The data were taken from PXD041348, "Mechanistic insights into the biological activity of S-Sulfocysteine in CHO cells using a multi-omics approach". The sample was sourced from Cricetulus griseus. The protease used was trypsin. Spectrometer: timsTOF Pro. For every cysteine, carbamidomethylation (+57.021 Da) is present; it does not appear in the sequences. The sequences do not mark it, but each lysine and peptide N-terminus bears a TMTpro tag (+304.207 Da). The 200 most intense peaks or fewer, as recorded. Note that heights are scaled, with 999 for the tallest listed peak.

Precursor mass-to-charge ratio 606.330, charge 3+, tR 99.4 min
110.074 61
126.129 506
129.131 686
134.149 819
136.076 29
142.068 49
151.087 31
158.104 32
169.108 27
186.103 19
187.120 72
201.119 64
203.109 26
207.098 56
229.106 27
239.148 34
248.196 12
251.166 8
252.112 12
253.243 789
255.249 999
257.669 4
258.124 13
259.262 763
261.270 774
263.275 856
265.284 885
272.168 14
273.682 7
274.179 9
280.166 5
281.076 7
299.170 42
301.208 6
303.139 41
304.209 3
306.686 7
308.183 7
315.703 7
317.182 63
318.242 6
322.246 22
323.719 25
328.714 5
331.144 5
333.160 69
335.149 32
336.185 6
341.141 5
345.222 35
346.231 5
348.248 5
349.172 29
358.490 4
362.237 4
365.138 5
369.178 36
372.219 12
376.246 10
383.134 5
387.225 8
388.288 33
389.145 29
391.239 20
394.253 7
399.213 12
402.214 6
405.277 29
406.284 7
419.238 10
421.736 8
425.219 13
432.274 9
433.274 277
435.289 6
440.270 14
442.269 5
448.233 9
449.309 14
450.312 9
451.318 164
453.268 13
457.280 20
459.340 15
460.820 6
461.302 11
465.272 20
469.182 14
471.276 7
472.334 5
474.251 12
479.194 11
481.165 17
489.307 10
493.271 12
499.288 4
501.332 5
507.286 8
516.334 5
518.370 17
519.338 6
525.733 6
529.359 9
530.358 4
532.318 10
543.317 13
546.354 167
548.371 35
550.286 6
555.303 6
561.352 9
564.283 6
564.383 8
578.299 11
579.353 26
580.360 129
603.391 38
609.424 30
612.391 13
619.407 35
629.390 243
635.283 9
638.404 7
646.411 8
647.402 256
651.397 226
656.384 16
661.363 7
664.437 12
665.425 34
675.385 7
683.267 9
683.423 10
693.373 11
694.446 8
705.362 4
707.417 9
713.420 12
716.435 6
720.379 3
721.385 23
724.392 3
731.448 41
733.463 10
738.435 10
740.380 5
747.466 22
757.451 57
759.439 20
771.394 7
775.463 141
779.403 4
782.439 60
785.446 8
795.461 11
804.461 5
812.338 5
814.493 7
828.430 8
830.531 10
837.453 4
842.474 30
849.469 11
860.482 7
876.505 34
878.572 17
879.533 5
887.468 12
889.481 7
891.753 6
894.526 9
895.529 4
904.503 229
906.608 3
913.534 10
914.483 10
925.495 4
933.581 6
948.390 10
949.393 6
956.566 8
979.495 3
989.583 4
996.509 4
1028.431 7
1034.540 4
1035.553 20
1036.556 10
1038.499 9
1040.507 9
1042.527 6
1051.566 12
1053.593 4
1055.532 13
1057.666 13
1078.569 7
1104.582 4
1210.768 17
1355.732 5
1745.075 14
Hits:
- QLTQEMMAEK [99%]
Mods: only the fixed ones; Bond coverage: 9 of 9; Neutral mass: 1815.968 Da; Order not fixed by the main ion series: none
Fragment assignments: 451.318 -> y1 | 580.360 -> y2 | 651.397 -> y3 | 782.439 -> y4 | 1042.527 -> y6 | 433.274 -> b1 | 546.354 -> b2 | 647.402 -> b3 | 775.463 -> b4 | 904.503 -> b5 | 448.233 -> y5-H2O²⁺ | 629.390 -> b3-H2O | 757.451 -> b4-H2O | 887.468 -> b5-NH3 | 405.277 -> a1 | 619.407 -> a3 | 747.466 -> a4 | 876.505 -> a5 | 389.145 -> internal QEM | 126.129 -> reporter ion | 129.131 -> reporter ion | 134.149 -> reporter ion | 406.284 -> a1 13C